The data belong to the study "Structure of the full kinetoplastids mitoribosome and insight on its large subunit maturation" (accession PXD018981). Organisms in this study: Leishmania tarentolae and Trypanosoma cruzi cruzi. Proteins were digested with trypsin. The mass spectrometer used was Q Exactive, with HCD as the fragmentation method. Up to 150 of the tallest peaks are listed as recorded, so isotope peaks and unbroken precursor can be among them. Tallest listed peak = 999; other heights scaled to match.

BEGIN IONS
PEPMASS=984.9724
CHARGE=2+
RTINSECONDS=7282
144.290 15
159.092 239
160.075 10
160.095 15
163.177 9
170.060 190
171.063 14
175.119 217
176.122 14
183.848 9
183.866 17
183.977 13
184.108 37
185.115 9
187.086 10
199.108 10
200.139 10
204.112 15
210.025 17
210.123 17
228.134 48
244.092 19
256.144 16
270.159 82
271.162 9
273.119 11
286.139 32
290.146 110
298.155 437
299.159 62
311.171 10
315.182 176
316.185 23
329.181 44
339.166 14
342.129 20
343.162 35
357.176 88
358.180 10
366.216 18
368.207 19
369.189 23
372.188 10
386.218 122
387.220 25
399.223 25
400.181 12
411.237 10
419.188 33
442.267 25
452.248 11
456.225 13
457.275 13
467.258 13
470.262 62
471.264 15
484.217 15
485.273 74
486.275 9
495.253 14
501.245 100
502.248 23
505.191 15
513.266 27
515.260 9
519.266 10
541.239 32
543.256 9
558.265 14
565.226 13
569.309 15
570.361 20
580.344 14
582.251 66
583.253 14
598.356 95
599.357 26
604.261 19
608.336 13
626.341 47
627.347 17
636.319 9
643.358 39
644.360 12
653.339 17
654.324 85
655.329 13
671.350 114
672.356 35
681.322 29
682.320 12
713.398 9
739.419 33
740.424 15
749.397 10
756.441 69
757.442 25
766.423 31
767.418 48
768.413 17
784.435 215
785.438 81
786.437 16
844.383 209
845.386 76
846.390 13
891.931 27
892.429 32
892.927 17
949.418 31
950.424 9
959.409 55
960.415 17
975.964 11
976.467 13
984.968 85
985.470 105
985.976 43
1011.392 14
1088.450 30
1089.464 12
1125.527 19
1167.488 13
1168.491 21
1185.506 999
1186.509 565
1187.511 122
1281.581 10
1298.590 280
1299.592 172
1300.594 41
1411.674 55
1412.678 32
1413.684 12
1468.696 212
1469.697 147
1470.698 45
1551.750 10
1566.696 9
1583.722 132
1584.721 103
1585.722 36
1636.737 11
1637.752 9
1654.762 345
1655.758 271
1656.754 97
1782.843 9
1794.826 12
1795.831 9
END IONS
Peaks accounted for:
m/z 1185.506: y(9)
m/z 1186.509: y(9) M+1
m/z 298.155: b(2)-NH3
m/z 1654.762: y(14)
m/z 1298.590: y(10)
m/z 1655.758: y(14) M+1
m/z 159.092: imm W
m/z 175.119: y(1)
m/z 784.435: b(7)
m/z 1468.696: y(12)
m/z 844.383: y(6)
m/z 315.182: b(2)
m/z 1299.592: y(10) M+1
m/z 1469.697: y(12) M+1
m/z 1583.722: y(13)
m/z 386.218: b(3)
m/z 1187.511: y(9) M+2
m/z 671.350: b(6)
m/z 290.146: y(2)
m/z 985.470: precursor++ M+1
m/z 1584.721: y(13) M+1
m/z 501.245: b(4)
m/z 1656.754: y(14) M+2
m/z 357.176: internal ADGL
m/z 654.324: b(6)-NH3
m/z 984.968: precursor++
m/z 785.438: b(7) M+1
m/z 845.386: y(6) M+1
m/z 756.441: a(7)
m/z 582.251: y(4)
m/z 299.159: b(2)-NH3 M+1
m/z 1411.674: y(11)
m/z 959.409: y(7)
m/z 1470.698: y(12) M+2
m/z 985.976: precursor++ M+2
m/z 1300.594: y(10) M+2
m/z 643.358: a(6)
m/z 1585.722: y(13) M+2
m/z 672.356: b(6) M+1
m/z 419.188: y(3)
m/z 1412.678: y(11) M+1
m/z 286.139: internal DGL
m/z 892.429: y(15)++ M+1
m/z 541.239: b(5)-NH3
m/z 766.423: b(7)-H2O
m/z 1088.450: y(8)
m/z 681.322: y(5)
m/z 891.931: y(15)++
m/z 399.223: internal DGLL
m/z 757.442: a(7) M+1
m/z 387.220: b(3) M+1
m/z 369.189: b(3)-NH3
m/z 316.185: b(2) M+1
m/z 502.248: b(4) M+1
m/z 342.129: internal PED
m/z 244.092: internal ADG
m/z 368.207: b(3)-H2O
m/z 604.261: internal PEDYV
m/z 653.339: b(6)-H2O
m/z 960.415: y(7) M+1
m/z 892.927: y(15)++ M+2
m/z 786.437: b(7) M+2
m/z 484.217: b(4)-NH3
m/z 505.191: internal PEDY
m/z 160.095: imm W M+1
m/z 583.253: y(4) M+1
m/z 558.265: b(5)
m/z 176.122: y(1) M+1
m/z 976.467: precursor-H2O++ M+1
m/z 655.329: b(6)-NH3 M+1
m/z 846.390: y(6) M+2
m/z 1167.488: y(9)-H2O
m/z 565.226: y(4)-NH3
m/z 1794.826: b(15)
m/z 1413.684: y(11) M+2
m/z 644.360: a(6) M+1
m/z 682.320: y(5) M+1
m/z 975.964: precursor-H2O++
m/z 1636.737: y(14)-H2O
m/z 273.119: y(2)-NH3
m/z 372.188: internal KADG
m/z 358.180: internal ADGL M+1
m/z 200.139: internal KA
m/z 1566.696: y(13)-NH3
m/z 1782.843: y(15)
m/z 1795.831: b(15) M+1
m/z 1637.752: y(14)-H2O M+1
Matches:
  WKADGLLPEDYVYEDR	confident
Calculated monoisotopic mass: 1967.9265 Da
Mass error: +1.9 ppm
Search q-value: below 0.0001
From protein: Uncharacterized protein (LtaPh_3007200, A0A640KLP6)
Residues: 347-362
Taxon: Leishmania tarentolae
Stretches of unproven order: none